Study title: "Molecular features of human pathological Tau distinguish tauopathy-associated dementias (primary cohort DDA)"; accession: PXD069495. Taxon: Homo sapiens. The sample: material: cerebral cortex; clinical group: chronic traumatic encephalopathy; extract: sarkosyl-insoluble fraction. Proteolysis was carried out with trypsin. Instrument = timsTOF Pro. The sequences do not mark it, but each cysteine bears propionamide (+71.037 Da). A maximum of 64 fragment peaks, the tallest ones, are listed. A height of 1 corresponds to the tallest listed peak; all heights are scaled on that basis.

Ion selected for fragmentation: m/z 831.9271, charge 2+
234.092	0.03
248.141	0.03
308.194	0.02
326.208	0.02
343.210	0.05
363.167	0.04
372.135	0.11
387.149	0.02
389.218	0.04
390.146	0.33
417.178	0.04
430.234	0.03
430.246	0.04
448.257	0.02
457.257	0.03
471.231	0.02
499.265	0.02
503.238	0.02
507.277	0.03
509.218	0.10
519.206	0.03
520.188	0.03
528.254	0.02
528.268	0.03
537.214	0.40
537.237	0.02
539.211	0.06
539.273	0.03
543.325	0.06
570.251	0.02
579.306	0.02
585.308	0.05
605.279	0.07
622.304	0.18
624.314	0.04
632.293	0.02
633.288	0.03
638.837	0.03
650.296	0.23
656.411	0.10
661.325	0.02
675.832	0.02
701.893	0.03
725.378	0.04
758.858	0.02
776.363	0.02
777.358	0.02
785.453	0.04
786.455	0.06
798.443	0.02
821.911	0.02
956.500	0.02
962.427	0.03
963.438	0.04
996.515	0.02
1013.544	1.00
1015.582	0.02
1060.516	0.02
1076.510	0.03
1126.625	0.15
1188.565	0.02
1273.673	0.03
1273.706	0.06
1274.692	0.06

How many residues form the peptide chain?
Residue count: 14.

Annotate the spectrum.
343.210	y(3) +APR
430.246	y(4) +S
543.325	y(5) +I
656.411	y(6) +I
785.453	y(7) +E
1013.544	y(9) +PM
507.277	y(9)++
1126.625	y(10) +I
1273.706	y(11) +F
390.146	b(3) +CSQ
537.214	b(4) +F
650.296	b(5) +I
996.515	y(9)-NH3
372.135	b(3)-H2O
519.206	b(4)-H2O
520.188	b(4)-NH3
632.293	b(5)-H2O
234.092	a(2)
509.218	a(4)
622.304	a(5)
363.167	int SQF
389.218	int QFI
471.231	int IPME

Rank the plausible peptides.
- CSQFIPMEIISAPR, very strong

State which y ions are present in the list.
y3, y4, y5, y6, y7, y9, y10 and y11.